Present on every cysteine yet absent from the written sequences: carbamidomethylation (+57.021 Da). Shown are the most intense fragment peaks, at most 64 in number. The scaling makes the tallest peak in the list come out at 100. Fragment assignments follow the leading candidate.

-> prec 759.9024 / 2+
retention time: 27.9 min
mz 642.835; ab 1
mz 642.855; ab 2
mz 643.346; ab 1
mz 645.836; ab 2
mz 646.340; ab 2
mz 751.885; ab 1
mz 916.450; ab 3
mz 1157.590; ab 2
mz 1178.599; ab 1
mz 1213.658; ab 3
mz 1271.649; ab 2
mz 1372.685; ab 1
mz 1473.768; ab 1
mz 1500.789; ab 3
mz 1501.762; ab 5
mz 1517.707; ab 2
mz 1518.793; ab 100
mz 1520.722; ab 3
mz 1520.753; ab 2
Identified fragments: 1213.658: y10; 642.855: y11^2 +A; 916.450: b8; 1157.590: b10 +LQ; 1271.649: b11 +N; 1372.685: b12 +T; 1518.793: parent
Matches:
- YAAPERLDLQNTK 90%
Theoretical neutral mass: 1517.7838 Da | Mass error: +4.2 ppm | Bonds covered: 6 of 12 | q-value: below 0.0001 | Source protein: Phospholipase C, phosphocholine-specific (D1632_18070, A0A3M7L658) | Protein positions: 94-106 | Protein's organism: Chryseobacterium nematophagum | Stretches of unproven order: Y1-A2, P4-D8, L9-Q10

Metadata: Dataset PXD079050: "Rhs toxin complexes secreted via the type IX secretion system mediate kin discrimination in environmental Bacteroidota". The sample was obtained from Chryseobacterium nematophagum. Experimental condition: material: culture supernatant (secreted proteins); time: overnight culture; extract: TCA precipitation. Proteins were digested with trypsin. These spectra were measured on timsTOF HT.